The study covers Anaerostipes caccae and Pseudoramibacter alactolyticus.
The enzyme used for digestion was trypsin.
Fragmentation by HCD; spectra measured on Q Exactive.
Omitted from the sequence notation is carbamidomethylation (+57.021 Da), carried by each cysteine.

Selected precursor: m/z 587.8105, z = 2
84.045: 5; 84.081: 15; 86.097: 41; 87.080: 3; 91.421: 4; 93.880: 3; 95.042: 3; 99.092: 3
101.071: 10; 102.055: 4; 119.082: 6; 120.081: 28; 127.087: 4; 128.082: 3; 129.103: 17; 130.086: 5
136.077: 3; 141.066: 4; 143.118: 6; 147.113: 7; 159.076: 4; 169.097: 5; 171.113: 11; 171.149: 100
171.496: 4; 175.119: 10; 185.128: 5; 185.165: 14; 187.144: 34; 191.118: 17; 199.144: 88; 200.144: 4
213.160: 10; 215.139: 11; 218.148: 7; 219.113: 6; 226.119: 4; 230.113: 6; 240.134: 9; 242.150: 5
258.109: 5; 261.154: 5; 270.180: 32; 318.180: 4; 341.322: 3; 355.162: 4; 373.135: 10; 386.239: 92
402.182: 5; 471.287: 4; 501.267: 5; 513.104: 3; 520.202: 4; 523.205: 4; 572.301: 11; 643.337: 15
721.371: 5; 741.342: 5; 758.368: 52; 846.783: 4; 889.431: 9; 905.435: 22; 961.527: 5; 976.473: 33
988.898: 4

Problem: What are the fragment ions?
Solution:
- y1 +K, 147.113
- y2 +A, 218.148
- y4 +PA, 386.239
- y5 +D, 501.267
- y6 +A, 572.301
- y7 +A, 643.337
- y8 +N[Deamidated], 758.368
- y9 +F, 905.435
- y10 +A, 976.473
- b2 +VV, 199.144
- b3 +A, 270.180
- y1-H2O, 129.103
- y1-NH3, 130.086
- y8-NH3, 741.342
- a2, 171.149
- VA-CO internal, 143.118
- PA internal, 169.097
- VA internal, 171.113
- AF-CO internal, 191.118
- AF internal, 219.113
- PAA internal, 240.134
- N[Deamidated]AA internal, 258.109
- VAF internal, 318.180
- AADP internal, 355.162
- N[Deamidated]AAD internal, 373.135
- immonium K-NH3, 84.081
- immonium F, 120.081

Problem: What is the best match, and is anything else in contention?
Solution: VVAFN[Deamidated]AADPAAK, confident, 99%

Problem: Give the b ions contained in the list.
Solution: b2 and b3.

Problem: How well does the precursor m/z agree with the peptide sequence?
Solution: With a calculated m/z of 587.8088, the error comes to +2.9 ppm.

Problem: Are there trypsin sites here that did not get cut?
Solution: No.